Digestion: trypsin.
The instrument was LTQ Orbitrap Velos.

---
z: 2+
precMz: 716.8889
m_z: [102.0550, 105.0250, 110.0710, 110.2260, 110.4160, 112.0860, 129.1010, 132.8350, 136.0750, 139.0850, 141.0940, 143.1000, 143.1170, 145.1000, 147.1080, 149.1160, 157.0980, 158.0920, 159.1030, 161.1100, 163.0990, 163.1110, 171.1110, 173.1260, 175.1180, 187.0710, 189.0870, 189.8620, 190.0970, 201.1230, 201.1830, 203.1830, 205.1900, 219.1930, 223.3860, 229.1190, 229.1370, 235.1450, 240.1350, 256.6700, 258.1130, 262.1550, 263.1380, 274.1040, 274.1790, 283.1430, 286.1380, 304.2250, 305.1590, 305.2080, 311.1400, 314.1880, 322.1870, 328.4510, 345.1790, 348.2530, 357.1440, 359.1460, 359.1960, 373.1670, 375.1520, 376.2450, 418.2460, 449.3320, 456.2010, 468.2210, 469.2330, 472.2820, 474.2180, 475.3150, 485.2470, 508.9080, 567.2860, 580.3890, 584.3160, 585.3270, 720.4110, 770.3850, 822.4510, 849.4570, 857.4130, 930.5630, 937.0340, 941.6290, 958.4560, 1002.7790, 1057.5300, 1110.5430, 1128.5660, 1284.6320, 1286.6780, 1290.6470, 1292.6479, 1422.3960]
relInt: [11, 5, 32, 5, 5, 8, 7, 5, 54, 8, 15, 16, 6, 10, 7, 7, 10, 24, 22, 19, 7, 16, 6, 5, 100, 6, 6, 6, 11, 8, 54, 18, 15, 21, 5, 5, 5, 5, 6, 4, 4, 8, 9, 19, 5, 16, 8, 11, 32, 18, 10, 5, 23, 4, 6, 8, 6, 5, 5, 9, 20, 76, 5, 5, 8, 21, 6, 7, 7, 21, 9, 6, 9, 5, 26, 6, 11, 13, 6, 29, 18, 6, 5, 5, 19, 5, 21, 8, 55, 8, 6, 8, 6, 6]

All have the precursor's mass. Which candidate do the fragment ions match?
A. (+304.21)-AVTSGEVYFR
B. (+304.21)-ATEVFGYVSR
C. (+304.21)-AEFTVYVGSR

A

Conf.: near certain, 99%
Peak labels: 102.06 is imm(E), 112.09 is imm(R-NH3), 136.08 is imm(Y), 158.09 is y1-NH3, 173.13 is VT-CO internal, 175.12 is y1, 187.07 is GE internal, 189.09 is TS internal, 201.12 is VT internal, 229.12 is EV internal, 235.15 is VY-CO internal, 263.14 is VY internal, 274.10 is SGE internal, 283.14 is YF-CO internal, 286.14 is GEV internal, 305.16 is y2-NH3, 311.14 is YF internal, 322.19 is y2, 348.25 is a1, 373.17 is SGEV internal, 375.15 is TSGE internal, 376.25 is b1, 468.22 is y3-NH3, 475.32 is b2, 485.25 is y3, 567.29 is y4-NH3, 584.32 is y4, 720.41 is b5, 770.39 is y6, 849.46 is b6, 857.41 is y7, 958.46 is y8, 1057.53 is y9